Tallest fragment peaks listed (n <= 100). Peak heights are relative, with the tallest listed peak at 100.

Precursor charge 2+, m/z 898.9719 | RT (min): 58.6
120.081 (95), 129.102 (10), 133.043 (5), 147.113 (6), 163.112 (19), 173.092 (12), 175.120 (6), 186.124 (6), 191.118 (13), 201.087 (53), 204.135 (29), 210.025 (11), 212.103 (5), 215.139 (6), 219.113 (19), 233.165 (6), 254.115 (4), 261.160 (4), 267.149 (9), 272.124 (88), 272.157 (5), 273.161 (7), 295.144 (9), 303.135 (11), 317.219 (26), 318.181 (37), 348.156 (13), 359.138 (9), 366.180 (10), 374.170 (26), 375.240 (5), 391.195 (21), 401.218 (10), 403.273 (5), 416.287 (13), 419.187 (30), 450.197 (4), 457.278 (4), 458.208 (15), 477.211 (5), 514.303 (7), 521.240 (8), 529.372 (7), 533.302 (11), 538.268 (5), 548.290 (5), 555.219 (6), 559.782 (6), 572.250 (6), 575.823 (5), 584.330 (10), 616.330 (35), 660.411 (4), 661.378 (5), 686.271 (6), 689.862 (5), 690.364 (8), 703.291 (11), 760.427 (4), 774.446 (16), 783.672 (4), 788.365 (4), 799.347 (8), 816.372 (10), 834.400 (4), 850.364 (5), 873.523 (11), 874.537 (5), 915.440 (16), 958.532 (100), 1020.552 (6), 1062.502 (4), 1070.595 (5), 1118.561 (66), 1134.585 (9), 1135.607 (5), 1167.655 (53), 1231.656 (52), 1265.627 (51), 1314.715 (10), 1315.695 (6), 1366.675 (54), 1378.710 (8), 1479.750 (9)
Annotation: 175.120 y1 | 375.240 y3 | 533.302 y5 | 760.427 y7 | 958.532 y9 | 1118.561 y10 | 559.782 y10^2 | 1265.627 y11 | 1366.675 y12 | 1479.750 y13 | 318.181 b3 | 514.303 b5-18 | 661.378 b6-18 | 359.138 internal C(cam)PT | 120.081 immonium F | 133.043 immonium C(cam)
Best hit: LGFLTFC(cam)PTNLGTTVR
P(correct): 0.99
Modified residues: carbamidomethylation on C7; Calculated mass: 1795.9291 Da; Share of listed intensity explained: 35%; Precursor neutral mass: 1795.929 Da; Order taken from the database: L1-F3, P8-T9, N10-L11, G12-T13, T14-V15
Likely co-fragmented peptide: AEAFFPNM(ox)VNMLVLGK (2+, m/z 898.96): 147.113 y1 | 201.087 b2 | 204.135 y2 | 272.124 b3 | 317.219 y3 | 416.287 y4 | 529.372 y5 | 660.411 y6 | 774.446 y7 | 873.523 y8 | 1020.552 y9 | 1231.656 y11 | 1378.710 y12

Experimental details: Protein digestion was performed with trypsin. Fragmentation: HCD; instrument: Q Exactive.